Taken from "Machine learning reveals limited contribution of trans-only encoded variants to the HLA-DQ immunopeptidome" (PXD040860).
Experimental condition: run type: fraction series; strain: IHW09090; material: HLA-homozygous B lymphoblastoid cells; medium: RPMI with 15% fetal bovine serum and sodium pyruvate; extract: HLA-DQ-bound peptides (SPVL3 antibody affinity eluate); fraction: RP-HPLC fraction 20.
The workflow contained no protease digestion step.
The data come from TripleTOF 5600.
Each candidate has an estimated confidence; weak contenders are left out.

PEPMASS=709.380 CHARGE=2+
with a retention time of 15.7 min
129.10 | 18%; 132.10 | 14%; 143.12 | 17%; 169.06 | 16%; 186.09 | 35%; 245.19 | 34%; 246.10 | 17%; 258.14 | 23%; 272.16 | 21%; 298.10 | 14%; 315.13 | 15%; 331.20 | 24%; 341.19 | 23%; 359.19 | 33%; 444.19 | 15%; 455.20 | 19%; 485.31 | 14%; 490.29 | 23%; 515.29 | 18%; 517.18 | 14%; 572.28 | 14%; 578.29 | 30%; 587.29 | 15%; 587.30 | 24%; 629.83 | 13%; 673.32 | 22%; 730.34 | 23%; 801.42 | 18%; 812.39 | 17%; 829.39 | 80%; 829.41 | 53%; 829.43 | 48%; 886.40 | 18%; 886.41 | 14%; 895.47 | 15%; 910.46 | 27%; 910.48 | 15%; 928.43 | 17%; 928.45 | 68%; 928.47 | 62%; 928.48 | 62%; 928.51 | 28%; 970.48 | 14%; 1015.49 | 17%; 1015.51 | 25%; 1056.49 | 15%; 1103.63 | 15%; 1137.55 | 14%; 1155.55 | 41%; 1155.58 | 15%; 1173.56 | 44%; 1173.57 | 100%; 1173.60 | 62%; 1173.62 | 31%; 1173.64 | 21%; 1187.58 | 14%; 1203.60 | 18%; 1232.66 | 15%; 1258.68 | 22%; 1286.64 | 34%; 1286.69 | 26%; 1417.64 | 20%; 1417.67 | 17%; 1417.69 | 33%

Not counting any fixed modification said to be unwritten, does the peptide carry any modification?
Negative.

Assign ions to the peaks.
132.10 is y(1), 245.19 is y(2), 490.29 is y(5), 673.32 is b(6), 730.34 is b(7), 829.41 is b(8), 928.47 is b(9), 1015.51 is b(10), 1173.57 is b(12), 587.29 is b(12)++, 1286.64 is b(13), 812.39 is b(8)-NH3, 910.46 is b(9)-H2O, 1155.58 is b(12)-H2O, 578.29 is b(12)-H2O++, 272.16 is int. TGL

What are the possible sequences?
SQEEKAGVVSTGLI
Conf.: very strong, 98%

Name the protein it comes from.
HLA class II histocompatibility antigen, DR beta 5 chain (HLA-DRB5, Q30154), residues 164 to 177.

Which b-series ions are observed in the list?
b6, b7, b8, b9, b10, b12 and b13.

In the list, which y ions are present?
y1, y2 and y5.